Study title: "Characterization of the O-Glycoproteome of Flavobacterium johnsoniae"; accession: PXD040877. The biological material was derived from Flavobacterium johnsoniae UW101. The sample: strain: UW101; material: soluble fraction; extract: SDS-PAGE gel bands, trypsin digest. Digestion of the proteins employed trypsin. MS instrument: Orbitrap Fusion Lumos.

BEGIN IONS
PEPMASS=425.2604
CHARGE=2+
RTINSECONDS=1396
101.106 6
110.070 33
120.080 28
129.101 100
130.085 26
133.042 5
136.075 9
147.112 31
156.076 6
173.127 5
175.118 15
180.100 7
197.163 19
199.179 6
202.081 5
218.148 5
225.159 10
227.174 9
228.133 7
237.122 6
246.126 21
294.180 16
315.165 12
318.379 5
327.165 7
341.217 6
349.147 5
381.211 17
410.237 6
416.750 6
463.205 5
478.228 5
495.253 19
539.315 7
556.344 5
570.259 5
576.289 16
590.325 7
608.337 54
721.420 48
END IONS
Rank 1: KLLNSFK [near certain, 99%]
PTMs: none; Mass error: -6.8 ppm; Intensity explained: 71%; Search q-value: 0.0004; Protein: Type III restriction enzyme, res subunit (Fjoh_2849, A5FG06); Protein's organism: Flavobacterium johnsoniae
Matched peaks: a1+ at 101.11 | imm(F) at 120.08 | y1-H2O+ at 129.10 | y1-NH3+ at 130.09 | y1+ at 147.11 | int. LL-CO at 199.18 | int. NS at 202.08 | b2-NH3+ at 225.16 | int. LL at 227.17 | int. LN at 228.13 | y2+ at 294.18 | int. LNS at 315.17 | int. LLN at 341.22 | int. NSF at 349.15 | y3+ at 381.21 | prec-NH3++ at 416.75 | y4-NH3+ at 478.23 | y4+ at 495.25 | b5-NH3+ at 539.32 | b5+ at 556.34 | y5-H2O+ at 590.33 | y5+ at 608.34 | y6+ at 721.42